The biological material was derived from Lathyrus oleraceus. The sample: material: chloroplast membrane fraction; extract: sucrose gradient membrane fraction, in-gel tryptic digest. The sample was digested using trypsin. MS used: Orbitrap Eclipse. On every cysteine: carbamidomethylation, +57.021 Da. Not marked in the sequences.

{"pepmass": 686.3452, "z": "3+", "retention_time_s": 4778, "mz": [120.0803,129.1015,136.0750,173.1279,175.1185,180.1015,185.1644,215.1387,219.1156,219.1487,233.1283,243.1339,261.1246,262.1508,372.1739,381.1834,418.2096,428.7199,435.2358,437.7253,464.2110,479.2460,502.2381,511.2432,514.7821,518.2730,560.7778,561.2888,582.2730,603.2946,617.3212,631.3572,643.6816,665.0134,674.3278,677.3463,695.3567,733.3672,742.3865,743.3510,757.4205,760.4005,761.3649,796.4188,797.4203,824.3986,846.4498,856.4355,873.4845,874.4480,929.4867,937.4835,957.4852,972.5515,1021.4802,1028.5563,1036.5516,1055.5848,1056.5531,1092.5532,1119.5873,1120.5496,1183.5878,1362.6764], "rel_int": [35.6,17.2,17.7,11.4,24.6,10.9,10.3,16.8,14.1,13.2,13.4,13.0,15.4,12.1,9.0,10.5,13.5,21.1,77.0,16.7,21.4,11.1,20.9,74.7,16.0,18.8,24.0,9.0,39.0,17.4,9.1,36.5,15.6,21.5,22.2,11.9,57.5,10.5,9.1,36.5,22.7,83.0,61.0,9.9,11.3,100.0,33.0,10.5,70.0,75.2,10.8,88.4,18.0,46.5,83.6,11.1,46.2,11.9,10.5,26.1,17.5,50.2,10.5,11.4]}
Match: GRPYEASLM(+15.99)VLELM(+15.99)PYR [0.99]
Elemental formula: C91H145N23O27S2
Monoisotopic mass: 2056.0122 Da
Mass error: +0.8 ppm
Share of listed intensity explained: 83%
Source protein: Large ribosomal subunit protein uL22c (rpl22, P23408)
Position in protein: 109-125
Taxon: Pisum sativum
Measured neutral mass: 2056.014 Da
Marked peaks: y1 = 175.1185 | y3 = 435.2358 | y4 = 582.2730 | y5 = 695.3567 | y6 = 824.3986 | y7 = 937.4835 | y8 = 1036.5516 | y9 = 1183.5878 | b5 = 603.2946 | b6 = 674.3278 | b7 = 761.3649 | b7^2 = 381.1834 | b8 = 874.4480 | b8^2 = 437.7253 | b9 = 1021.4802 | b9^2 = 511.2432 | b10 = 1120.5496 | b10^2 = 560.7778 | b11^2 = 617.3212 | b12 = 1362.6764 | y3-NH3 = 418.2096 | y4-CH4SO = 518.2730 | y5-CH4SO = 631.3572 | y6-CH4SO = 760.4005 | y7-CH4SO = 873.4845 | y8-CH4SO = 972.5515 | y9-CH4SO = 1119.5873 | b7-H2O = 743.3510 | b7-H2O^2 = 372.1739 | b8-H2O = 856.4355 | b8-H2O^2 = 428.7199 | b9-CH4SO = 957.4852 | b9-H2O^2 = 502.2381 | b10-CH4SO = 1056.5531 | a7 = 733.3672 | a8 = 846.4498 | a10 = 1092.5532 | p-CH4SO^3 = 665.0134 | internal LE-CO = 215.1387 | internal PY-CO = 233.1283 | internal LE = 243.1339 | internal PY = 261.1246 | Y immonium = 136.0750